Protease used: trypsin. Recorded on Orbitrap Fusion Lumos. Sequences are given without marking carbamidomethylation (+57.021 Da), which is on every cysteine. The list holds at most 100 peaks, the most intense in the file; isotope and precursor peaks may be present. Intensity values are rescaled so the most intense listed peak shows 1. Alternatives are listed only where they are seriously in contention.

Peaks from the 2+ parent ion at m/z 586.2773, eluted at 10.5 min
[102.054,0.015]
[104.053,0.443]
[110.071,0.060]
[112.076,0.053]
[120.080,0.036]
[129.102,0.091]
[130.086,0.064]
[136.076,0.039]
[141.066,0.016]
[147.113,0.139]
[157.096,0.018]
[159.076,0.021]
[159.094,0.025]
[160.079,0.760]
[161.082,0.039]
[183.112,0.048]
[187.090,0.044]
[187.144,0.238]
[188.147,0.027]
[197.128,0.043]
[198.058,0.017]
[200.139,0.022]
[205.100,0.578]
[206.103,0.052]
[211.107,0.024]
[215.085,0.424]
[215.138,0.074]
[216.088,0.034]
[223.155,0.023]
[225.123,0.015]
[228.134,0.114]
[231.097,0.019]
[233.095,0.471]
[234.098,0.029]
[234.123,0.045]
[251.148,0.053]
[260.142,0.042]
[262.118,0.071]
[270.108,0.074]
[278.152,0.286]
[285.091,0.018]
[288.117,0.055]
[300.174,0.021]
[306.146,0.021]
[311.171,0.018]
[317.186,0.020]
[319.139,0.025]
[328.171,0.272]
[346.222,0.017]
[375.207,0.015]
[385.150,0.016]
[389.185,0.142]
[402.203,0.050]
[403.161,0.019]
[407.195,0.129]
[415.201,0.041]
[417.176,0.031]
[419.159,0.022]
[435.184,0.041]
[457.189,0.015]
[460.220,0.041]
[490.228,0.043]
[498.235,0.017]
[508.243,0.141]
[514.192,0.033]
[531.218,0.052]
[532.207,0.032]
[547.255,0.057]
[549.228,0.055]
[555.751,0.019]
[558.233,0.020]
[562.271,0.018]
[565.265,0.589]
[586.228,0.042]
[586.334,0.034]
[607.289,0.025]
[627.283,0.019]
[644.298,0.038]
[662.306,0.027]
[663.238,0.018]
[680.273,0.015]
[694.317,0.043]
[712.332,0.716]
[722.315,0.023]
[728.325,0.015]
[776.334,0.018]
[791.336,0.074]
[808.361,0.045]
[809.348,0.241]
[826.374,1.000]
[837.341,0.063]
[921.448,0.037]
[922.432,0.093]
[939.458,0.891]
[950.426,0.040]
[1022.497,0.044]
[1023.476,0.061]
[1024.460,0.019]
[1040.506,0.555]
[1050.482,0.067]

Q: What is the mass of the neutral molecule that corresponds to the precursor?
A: 1170.540 Da, obtained as 2 × (m/z − 1.00728).

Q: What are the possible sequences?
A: MTLNFGTEMK
Match probability: 0.99
Alternatives: none close

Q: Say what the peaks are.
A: 102.05 [imm(E)] | 104.05 [imm(M)] | 120.08 [imm(F)] | 129.10 [y1-H2O] | 130.09 [y1-NH3] | 141.07 [internal GT-H2O] | 147.11 [y1] | 159.08 [internal GT] | 187.14 [internal TL-CO] | 188.15 [internal TL-CO isotope] | 197.13 [internal TL-H2O] | 200.14 [internal LN-CO] | 205.10 [a2] | 206.10 [a2 isotope] | 215.09 [b2-H2O] | 215.14 [internal TL] | 216.09 [b2-H2O isotope] | 228.13 [internal LN] | 231.10 [internal TE] | 233.10 [b2] | 234.10 [b2 isotope] | 234.12 [internal NF-CO] | 260.14 [y2-H2O] | 262.12 [internal NF] | 270.11 [internal GTE-H2O] | 278.15 [y2] | 288.12 [internal GTE] | 306.15 [internal FGT] | 319.14 [internal NFG] | 328.17 [b3-H2O] | 389.19 [y3-H2O] | 407.20 [y3] | 419.16 [internal GTEM] | 435.18 [internal FGTE] | 460.22 [b4] | 490.23 [y4-H2O] | 508.24 [y4] | 547.26 [y5-H2O] | 565.27 [y5] | 607.29 [b5] | 694.32 [y6-H2O] | 712.33 [y6] | 808.36 [y7-H2O] | 809.35 [y7-NH3] | 826.37 [y7] | 921.45 [y8-H2O] | 922.43 [y8-NH3] | 939.46 [y8] | 1022.50 [y9-H2O] | 1023.48 [y9-NH3] | 1040.51 [y9]

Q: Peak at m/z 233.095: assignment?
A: What appears at m/z 233.095 is b2, namely the first 2 residues (MT), charge 1+.

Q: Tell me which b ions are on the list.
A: b2, b4 and b5.

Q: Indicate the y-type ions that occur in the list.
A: y1, y2, y3, y4, y5, y6, y7, y8 and y9.

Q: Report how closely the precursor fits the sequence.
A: A theoretical m/z of 586.2779 puts the error at -1.1 ppm.